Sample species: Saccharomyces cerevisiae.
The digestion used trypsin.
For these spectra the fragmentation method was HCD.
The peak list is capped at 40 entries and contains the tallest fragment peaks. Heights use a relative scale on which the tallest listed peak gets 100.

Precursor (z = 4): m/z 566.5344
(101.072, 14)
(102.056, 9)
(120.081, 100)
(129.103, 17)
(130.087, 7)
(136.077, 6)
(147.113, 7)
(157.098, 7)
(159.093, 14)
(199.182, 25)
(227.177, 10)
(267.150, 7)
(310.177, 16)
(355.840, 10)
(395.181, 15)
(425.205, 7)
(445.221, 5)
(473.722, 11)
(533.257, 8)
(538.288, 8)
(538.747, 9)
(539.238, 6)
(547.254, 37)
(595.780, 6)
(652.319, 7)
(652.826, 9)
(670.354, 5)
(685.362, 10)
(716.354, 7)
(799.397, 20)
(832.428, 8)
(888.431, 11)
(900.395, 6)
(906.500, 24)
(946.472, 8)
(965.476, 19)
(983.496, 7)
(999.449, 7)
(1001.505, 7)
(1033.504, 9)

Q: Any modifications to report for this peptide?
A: No, nothing to report.

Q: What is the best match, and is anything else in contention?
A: WKDGGHHQFPLQFFIDYK (confident)

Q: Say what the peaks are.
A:
- imm. F, 120.081
- b9²⁺, 547.254
- y1-H2O, 129.103
- y2, 310.177
- imm. Q, 101.072
- imm. W, 159.093
- b8²⁺, 473.722
- y5, 685.362
- b11²⁺ isotope, 652.826
- y4, 538.288
- y6, 832.428
- b11²⁺, 652.319
- y1-NH3, 130.087
- y3, 425.205
- y1, 147.113
- b12²⁺, 716.354
- imm. Y, 136.077
- b10²⁺, 595.780